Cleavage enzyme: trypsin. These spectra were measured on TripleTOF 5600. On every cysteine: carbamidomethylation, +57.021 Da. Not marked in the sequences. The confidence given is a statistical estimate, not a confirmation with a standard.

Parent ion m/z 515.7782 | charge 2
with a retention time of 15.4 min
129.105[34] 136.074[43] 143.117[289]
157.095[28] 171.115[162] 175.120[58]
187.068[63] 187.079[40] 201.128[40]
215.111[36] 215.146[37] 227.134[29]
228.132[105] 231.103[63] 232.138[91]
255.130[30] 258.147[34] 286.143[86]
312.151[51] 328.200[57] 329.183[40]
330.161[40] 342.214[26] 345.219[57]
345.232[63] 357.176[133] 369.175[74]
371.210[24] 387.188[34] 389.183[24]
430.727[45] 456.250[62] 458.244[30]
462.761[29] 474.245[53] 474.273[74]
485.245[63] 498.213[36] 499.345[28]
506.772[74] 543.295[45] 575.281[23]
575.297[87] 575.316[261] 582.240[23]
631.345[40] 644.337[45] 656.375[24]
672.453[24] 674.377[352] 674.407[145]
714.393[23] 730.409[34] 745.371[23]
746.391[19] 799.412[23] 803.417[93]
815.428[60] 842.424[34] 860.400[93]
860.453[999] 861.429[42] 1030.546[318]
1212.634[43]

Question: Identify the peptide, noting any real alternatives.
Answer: AVGEVTEIGR - 0.99

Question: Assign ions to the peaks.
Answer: y(1) at 175.120; y(2) at 232.138; y(3) at 345.219; y(4) at 474.273; y(5) at 575.316; y(6) at 674.377; y(7) at 803.417; y(8) at 860.453; y(8)++ at 430.727; b(2) at 171.115; b(3) at 228.132; b(4) at 357.176; b(5) at 456.250; b(8) at 799.412; y(2)-NH3 at 215.111; y(3)-NH3 at 328.200; y(6)-H2O at 656.375; y(6)-NH3++ at 329.183; y(8)-H2O at 842.424; a(2) at 143.117; precursor-H2O++ at 506.772; precursor at 1030.546; internal VG-CO at 129.105; internal VG at 157.095; internal GE at 187.068; internal VGE at 286.143; internal EVT-H2O at 312.151; internal EVT at 330.161; internal GEVT at 387.188

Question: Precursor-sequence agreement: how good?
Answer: By calculation the m/z is 515.7800, which means an error of -3.5 ppm.

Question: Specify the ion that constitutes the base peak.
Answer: The identity of the m/z 860.453 peak is y(8): the last 8 residues (GEVTEIGR), charge 1+.

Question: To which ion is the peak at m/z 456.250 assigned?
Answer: The signal at m/z 456.250 is annotated b(5): the first 5 residues (AVGEV), charge 1+.

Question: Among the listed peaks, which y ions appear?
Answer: y1, y2, y3, y4, y5, y6, y7 and y8.